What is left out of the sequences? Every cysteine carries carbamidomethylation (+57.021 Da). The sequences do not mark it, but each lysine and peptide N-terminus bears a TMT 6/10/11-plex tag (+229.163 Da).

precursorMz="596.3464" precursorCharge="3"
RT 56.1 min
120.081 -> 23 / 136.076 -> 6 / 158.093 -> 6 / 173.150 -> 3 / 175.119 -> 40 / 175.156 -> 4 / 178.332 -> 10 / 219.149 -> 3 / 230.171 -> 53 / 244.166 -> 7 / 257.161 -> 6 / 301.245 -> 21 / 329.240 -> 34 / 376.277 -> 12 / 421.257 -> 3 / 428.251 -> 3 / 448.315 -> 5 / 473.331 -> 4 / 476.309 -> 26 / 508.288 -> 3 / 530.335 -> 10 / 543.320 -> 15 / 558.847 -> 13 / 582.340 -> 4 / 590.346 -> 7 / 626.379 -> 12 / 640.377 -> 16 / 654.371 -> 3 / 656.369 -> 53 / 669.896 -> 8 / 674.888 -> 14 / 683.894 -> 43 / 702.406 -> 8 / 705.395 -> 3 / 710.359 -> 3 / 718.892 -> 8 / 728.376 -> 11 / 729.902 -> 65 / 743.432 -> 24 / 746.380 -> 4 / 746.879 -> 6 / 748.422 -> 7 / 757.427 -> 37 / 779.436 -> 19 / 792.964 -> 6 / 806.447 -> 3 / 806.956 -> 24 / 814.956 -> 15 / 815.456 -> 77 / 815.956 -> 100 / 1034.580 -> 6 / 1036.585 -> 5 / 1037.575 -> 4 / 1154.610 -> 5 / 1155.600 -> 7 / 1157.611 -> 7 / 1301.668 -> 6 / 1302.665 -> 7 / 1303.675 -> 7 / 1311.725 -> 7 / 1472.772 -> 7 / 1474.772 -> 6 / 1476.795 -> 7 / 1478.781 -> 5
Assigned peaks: y1 +R = 175.119, y3 +FV = 421.257, y4 +S = 508.288, y6 +GY = 728.376, y7++ +K = 543.320, y9 +PE = 1311.725, y9++ = 656.369, y10++ +F = 729.902, b1 +V = 329.240, b2 +F = 476.309, b4 +PE = 702.406, b5++ +K = 530.335, b6++ +G = 558.847, b7++ +Y = 640.377, b8++ +S = 683.894, b9++ +F = 757.427, b10++ +V = 806.956, y1-NH3 = 158.093, y2-NH3 = 257.161, y6-H2O = 710.359, b8-H2O++ = 674.888, b9-H2O++ = 748.422, a1 = 301.245, a2 = 448.315, parent-H2O+++ = 590.346, imm(F) = 120.081, imm(Y) = 136.076, tag ion = 230.171
Putative peptide: VFPEKGYSFVR, 99%
Molecular formula: C80[13C]8H133N17[15N]2O20; Theoretical neutral mass: 1786.0183 Da; Precursor error: -0.5 ppm; Matched intensity: 57%; Backbone bonds with an ion: 9 of 10; Species: Homo sapiens; Order not shown by the fragments: P3-E4

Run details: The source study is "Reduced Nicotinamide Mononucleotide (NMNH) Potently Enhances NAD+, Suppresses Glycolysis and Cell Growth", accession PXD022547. Sample species: Homo sapiens. Sample conditions: material: cultured cells. The peptides result from digestion with trypsin. Measured on Orbitrap Fusion Lumos (HCD).